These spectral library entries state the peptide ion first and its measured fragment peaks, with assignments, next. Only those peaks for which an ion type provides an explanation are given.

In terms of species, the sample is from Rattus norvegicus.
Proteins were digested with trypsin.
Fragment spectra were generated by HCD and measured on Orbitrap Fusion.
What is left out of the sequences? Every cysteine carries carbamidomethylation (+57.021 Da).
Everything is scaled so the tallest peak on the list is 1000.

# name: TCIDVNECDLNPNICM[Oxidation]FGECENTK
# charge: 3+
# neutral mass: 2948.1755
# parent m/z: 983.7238
133.043[236] imm(C(cam))
212.103[550] internal-NP
262.086[740] b2
325.186[217] internal-LNP
362.202[198] y3
490.197[447] b4
589.264[274] b5
651.274[350] y5
703.304[215] b6
808.330[1000] y13++
832.354[261] b7
837.338[707] y7
1107.410[308] b9
1131.445[280] y9
1227.482[280] y10-CH4SO
1291.474[662] y10
1334.543[279] b11
1404.556[223] y11
1551.659[211] y13-CH4SO
1615.644[523] y13
Estimated confidence: probable

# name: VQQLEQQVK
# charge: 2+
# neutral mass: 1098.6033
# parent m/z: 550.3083
130.086[59] y1-NH3
147.113[199] y1
200.139[100] a2
211.107[331] b2-NH3
228.134[714] b2
246.181[78] y2
257.124[110] internal-QQ
353.180[69] internal-QLE-H2O
356.189[189] b3
357.213[42] y3-NH3
371.195[44] internal-QLE
374.240[87] y3
427.739[183] y7-H2O++
484.286[46] y4-H2O
485.275[86] y4-NH3
491.769[406] y8-H2O++
499.252[58] internal-QQLE
500.778[46] y8++
502.298[200] y4
598.320[54] b5
613.333[55] y5-H2O
631.340[369] y5
709.350[48] b6-NH3
726.381[56] b6
744.424[511] y6
854.470[228] y7-H2O
855.458[556] y7-NH3
872.483[1000] y7
983.512[246] y8-NH3
1000.542[61] y8
Estimated confidence: confident

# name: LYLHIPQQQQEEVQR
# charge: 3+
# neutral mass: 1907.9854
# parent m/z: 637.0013
110.071[276] imm(H)
136.076[456] imm(Y)
249.160[454] a2
527.297[544] b4
531.286[437] y4
640.381[773] b5
660.330[676] y5
788.390[1000] y6
865.490[372] b7
899.424[254] y7-NH3
916.444[382] y7
Estimated confidence: confident